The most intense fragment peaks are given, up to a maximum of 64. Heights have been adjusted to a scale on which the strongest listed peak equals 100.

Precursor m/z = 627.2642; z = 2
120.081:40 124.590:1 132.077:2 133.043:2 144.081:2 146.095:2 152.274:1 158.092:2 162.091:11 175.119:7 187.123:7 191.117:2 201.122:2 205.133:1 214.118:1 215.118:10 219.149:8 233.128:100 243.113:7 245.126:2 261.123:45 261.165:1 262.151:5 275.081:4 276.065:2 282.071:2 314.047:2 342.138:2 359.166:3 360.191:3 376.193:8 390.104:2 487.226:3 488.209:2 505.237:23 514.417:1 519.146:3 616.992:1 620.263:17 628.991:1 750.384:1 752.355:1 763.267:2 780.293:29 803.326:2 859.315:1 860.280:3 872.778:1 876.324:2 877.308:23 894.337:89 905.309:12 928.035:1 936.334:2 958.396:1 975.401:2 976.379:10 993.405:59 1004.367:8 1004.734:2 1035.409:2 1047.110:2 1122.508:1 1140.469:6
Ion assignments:
imm(F): 120.081
imm(C(cam)): 133.043
y1-NH3: 158.092
y1: 175.119
internal-VN: 214.118
a2: 233.128
b2-H2O: 243.113
y2-NH3: 245.126
b2: 261.123
y2: 262.151
internal-NC(+57.02): 275.081
internal-C(+57.02)D: 276.065
y3-NH3: 359.166
b3: 360.191
y3: 376.193
internal-NC(+57.02)D: 390.104
y4-H2O: 487.226
y4-NH3: 488.209
y4: 505.237
internal-NC(+57.02)DE: 519.146
y5: 620.263
y6-NH3: 763.267
y6: 780.293
y7-H2O: 876.324
y7-NH3: 877.308
y7: 894.337
y8-H2O: 975.401
y8-NH3: 976.379
y8: 993.405
y9: 1140.469
Sequence: (+42.01)-AFVNC(+57.02)DENSR (0.99)
Formula: C50H76N16O20S
Error: -0.3 ppm
Explained intensity: 83%
Protein match: Polymeric immunoglobulin receptor (PIGR, P01833)
Residues: 516-525
Organism: Homo sapiens
Neutral mass: 1252.514 Da

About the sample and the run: This one is from Homo sapiens. enzyme=trypsin. Ions fragmented via HCD.